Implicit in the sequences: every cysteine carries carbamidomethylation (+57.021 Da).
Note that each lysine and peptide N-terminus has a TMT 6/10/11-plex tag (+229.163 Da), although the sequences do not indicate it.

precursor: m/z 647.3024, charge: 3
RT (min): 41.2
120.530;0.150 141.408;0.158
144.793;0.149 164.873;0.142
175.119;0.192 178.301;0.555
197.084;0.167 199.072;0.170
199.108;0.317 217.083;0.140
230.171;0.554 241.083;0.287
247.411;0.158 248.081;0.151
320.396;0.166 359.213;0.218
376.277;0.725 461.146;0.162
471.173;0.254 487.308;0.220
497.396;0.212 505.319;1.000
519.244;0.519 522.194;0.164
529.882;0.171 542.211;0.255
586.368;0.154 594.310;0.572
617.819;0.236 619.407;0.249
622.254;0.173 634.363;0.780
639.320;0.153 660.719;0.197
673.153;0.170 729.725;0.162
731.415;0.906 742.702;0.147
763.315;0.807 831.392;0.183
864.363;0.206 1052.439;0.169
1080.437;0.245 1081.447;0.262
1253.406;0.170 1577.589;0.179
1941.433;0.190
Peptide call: ECEDTSEEPEEK 99%
Mods: only the fixed ones
Monoisotopic mass: 1938.8770 Da
Error: +4.3 ppm
Matched intensity: 51%
Bond coverage: 9 of 11
From protein: Large neutral amino acids transporter small subunit 4 (Slc43a2, Q8CGA3)
Residues: 391-402
Precursor neutral mass: 1938.885 Da
Marked peaks: 505.32 y2+, 731.42 y4+, 763.32 b4+, 634.36 y3+, 376.28 y1+, 230.17 whole tag, 519.24 b2+, 1081.45 b7+ isotope, 1080.44 b7+, 487.31 y2-H2O+, 359.21 b1+, 864.36 b5+, 199.07 int. DT-H2O, 1052.44 a7+, 217.08 int. DT

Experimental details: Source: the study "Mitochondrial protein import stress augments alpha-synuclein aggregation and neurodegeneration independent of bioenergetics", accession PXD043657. Sample organism: Mus musculus. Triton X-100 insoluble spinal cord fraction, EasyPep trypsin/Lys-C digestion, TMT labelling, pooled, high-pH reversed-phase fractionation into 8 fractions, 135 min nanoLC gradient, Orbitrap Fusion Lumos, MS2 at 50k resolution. Conditions of this sample: material: spinal cord, Triton X-100 insoluble fraction; extract: 0.5% Triton X-100 insoluble fraction. The proteins were cleaved with trypsin. The experiment used Orbitrap Fusion Lumos as its mass spectrometer.